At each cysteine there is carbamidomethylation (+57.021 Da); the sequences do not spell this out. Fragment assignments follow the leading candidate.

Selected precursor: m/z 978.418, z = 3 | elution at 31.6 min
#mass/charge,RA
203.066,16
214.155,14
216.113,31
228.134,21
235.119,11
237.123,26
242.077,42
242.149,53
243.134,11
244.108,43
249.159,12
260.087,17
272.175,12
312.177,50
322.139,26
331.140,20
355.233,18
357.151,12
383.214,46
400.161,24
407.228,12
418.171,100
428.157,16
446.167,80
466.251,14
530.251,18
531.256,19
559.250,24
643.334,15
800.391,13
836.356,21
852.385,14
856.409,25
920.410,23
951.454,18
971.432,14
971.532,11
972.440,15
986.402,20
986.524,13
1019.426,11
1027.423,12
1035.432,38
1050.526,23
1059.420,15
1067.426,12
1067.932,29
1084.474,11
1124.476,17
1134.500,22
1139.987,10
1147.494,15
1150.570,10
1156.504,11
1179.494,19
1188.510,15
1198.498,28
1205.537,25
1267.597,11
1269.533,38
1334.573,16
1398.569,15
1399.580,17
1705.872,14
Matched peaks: 418.171 [a4]; 446.167 [b4]; 312.177 [y2]; 383.214 [y3]; 242.077 [b3-H2O]; 1269.533 [y10]; 1035.432 [y8]; 1067.932 [y17 2+ iso1]; 1198.498 [y9]; 856.409 [y7-CH4SO]; 1205.537 [y10-CH4SO]; 559.250 [b5]; 920.410 [y7]; 1134.500 [y9-CH4SO]; 331.140 [internal SGW]; 1179.494 [y19-NH3 2+]; 531.256 [a5]; 530.251 [y4]; 355.233 [internal IQL]; 1399.580 [y11 iso1]; 260.087 [b3]; 1334.573 [y11-CH4SO]; 428.157 [b4-H2O]; 203.066 [b2]; 643.334 [y5]; 972.440 [y8-CH4SO iso1]; 1398.569 [y11]; 466.251 [y4-CH4SO]; 971.432 [y8-CH4SO]; 800.391 [b7]; 357.151 [internal NNQ]; 1067.426 [y17 2+]
Suggested sequence: DSGWIQLYSENNQEAYDNM(+31.99)LM(+15.99)AHR, probability 0.85
Cleavages seen: 14 of 23
Protein: Pyruvate flavodoxin/ferredoxin oxidoreductase domain protein (Cthe_2392, A3DI15)
Precursor neutral mass: 2932.232 Da

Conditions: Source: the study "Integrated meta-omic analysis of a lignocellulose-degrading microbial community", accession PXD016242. Sample conditions: organism: SEM1b microbial consortium (Ruminiclostridium thermocellum, Coprothermobacter proteolyticus, Methanothermobacter thermautotrophicus and others); material: cells from culture; medium: spruce cellulose medium; time: 18 h. Digest: trypsin. Tandem mass spectra were obtained on Q Exactive by means of HCD fragmentation.